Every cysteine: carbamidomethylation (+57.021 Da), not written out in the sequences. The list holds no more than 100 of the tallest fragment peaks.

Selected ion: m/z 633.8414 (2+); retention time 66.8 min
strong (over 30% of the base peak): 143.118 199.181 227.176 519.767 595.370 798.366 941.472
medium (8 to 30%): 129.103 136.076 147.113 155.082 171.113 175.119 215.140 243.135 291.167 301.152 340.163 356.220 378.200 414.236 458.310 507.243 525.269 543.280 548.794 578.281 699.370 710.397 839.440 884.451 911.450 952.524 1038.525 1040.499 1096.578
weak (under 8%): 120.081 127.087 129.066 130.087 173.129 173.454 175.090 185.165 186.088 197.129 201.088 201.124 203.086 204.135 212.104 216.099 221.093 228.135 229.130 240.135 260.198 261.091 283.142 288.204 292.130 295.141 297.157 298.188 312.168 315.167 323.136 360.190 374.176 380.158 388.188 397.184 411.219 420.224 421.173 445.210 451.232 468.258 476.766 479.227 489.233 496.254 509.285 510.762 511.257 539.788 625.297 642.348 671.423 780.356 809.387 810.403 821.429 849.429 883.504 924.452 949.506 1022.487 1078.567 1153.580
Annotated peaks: 175.119: y1, 288.204: y2, 458.310: y4, 595.370: y5, 710.397: y6, 839.440: y7, 420.224: y7^2, 952.524: y8, 476.766: y8^2, 1096.578: y10, 548.794: y10^2, 171.113: b2, 228.135: b3, 315.167: b4, 809.387: b8, 821.429: y7-H2O, 411.219: y7-H2O^2, 1078.567: y10-H2O, 539.788: y10-H2O^2, 297.157: b4-H2O, 143.118: a2
Hits:
1) GIGSIEN[Deamidated]HGLIR	99%
Modifications: deamidation on N7 | Formula: C54H91N17O18 | Mass error: -3.6 ppm | Share of listed intensity explained: 24% | Cleavages seen: 9 of 11 | Taxon: Fusobacterium nucleatum | Precursor neutral mass: 1265.668 Da

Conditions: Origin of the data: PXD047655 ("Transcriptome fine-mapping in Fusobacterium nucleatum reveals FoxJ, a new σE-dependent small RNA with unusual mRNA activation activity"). The sample was sourced from Fusobacterium nucleatum subsp. nucleatum ATCC 23726. Peptides were generated by digestion with trypsin. Spectra were acquired by HCD fragmentation; the instrument was Orbitrap Fusion.